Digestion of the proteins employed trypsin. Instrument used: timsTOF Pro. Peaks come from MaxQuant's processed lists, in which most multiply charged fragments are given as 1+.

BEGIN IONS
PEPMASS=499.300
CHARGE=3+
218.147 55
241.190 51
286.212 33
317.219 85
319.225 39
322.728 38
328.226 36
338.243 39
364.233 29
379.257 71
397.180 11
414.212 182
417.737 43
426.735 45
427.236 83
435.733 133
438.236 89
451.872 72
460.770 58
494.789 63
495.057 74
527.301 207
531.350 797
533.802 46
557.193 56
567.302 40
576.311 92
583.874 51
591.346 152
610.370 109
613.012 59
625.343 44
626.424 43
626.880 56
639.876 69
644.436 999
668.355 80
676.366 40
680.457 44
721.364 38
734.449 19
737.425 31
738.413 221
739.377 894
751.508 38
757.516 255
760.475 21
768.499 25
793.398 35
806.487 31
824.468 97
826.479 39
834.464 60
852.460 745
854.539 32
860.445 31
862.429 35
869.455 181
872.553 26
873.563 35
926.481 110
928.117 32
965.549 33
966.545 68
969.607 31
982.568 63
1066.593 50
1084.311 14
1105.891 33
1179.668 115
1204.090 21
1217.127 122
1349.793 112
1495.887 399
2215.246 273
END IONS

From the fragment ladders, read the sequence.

The precursor has m/z 499.300 and charge 3+, which gives a neutral mass of 1494.878 Da.

Reading the y ions from the C-terminus, with water plus a proton (19.018) as the start:
y2 218.147: +199.129 = a gap that may be A + K (this step gives no order)
y3 317.219: +99.072 = V
y 531.350: +214.131 = a gap that may be L/I + T (this step gives no order)
y 644.436: +113.086 = L/I
y 757.516: +113.080 = L/I
y 872.553: +115.037 = D
y 969.607: +97.054 = P
Remainder from the last y ion to MH+: 526.28 = an unresolved gap

Take a proton (1.007) as the start and read the b series from the N-terminus:
b 414.212: +413.205 = an unresolved gap
b 527.301: +113.089 = L/I
b 739.377: +212.076 = a gap that may be D + P (this step gives no order)
b 852.460: +113.083 = L/I
b 965.549: +113.089 = L/I
b 1179.668: +214.119 = a gap that may be L/I + T (this step gives no order)
b 1349.793: +170.125 = a gap that may be A + V, or G + L/I (this step gives no order)
Last b ion to whole peptide (MH+, less water): 128.08 = K

From b 1349.793, y 218.147 and the neutral mass: 71.05 = A

That gives [413.205]LPDLL[214.119]VAK; these steps do not settle the rest. Each L may be isoleucine.

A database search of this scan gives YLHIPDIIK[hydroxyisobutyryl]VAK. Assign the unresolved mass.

413.205: YLH, 413.206 by calculation
214.119: K[hydroxyisobutyryl], 214.132 by calculation
Calculated mass 1494.881 Da; observed 1494.878 Da.

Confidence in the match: 90%
Annotated peaks:
218.15 → y2
317.22 → y3
531.35 → y4
644.44 → y5
757.52 → y6
379.26 → y6^2
872.55 → y7
969.61 → y8
610.37 → y10^2
414.21 → b3
527.30 → b4
739.38 → b6
852.46 → b7
426.74 → b7^2
965.55 → b8
1179.67 → b9
639.88 → b10^2
1349.79 → b11
854.54 → y7-H2O
721.36 → b6-H2O
834.46 → b7-H2O
417.74 → b7-H2O^2
824.47 → a7
1495.89 → precursor
364.23 → internal-LHI